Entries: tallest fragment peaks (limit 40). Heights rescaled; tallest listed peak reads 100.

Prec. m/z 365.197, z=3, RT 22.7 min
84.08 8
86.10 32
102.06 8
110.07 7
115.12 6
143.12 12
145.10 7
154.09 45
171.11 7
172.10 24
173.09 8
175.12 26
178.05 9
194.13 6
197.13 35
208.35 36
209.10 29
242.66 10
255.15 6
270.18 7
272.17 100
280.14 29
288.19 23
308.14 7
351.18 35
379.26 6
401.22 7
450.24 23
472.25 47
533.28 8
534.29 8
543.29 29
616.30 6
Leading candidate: AHAAVTAAEPR
Probability: 0.99
Alternative assignments: none
Elemental formula: C46H76N16O15 | Monoisotopic mass: 1092.5676 Da | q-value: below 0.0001 | Organism: Amycolatopsis mediterranei | Observed mass: 1092.569 Da | Order not fixed by the main ion series: A1-H2
Identified fragments:
- immonium E, 102.06
- immonium H, 110.07
- int. AV-28, 143.12
- int. TA-28, 145.10
- int. AV, 171.11
- int. TA, 173.09
- y1, 175.12
- b2, 209.10
- y2-17, 255.15
- y2, 272.17
- b3, 280.14
- b4, 351.18
- y3, 401.22
- b5, 450.24
- y4, 472.25
- b6-18, 533.28
- y5, 543.29

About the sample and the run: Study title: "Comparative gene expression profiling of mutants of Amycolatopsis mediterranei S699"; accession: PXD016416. The origin of the sample is Amycolatopsis mediterranei S699. Sample details: material: cells. Digest: trypsin. The instrument used was Q Exactive.